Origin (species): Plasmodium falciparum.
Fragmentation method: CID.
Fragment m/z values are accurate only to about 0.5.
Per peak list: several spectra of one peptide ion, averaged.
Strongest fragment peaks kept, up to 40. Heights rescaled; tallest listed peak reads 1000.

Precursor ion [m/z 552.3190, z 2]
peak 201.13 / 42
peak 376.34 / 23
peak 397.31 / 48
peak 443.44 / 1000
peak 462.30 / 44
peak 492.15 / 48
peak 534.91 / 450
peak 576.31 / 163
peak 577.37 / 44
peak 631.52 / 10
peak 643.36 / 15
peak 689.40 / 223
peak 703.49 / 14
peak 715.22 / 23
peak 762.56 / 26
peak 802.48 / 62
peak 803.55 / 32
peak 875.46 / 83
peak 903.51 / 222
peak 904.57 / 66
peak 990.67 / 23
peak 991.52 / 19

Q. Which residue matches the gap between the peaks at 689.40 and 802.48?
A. The residue mass of leucine or isoleucine (L/I) is 113.08, which matches the gap of 113.08.

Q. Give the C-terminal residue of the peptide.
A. Lysine (K).

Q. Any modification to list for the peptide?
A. Negative.

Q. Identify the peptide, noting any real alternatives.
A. ISTLINSLDK (confident, 99%)

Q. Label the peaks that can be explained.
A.
201.13,b2
397.31,b4-H2O
443.44,y8-H2O++
462.30,y4
576.31,y5
577.37,y5 isotope
689.40,y6
802.48,y7
803.55,y7 isotope
903.51,y8
904.57,y8 isotope
990.67,y9

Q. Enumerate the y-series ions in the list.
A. y4, y5, y6, y7, y8 and y9.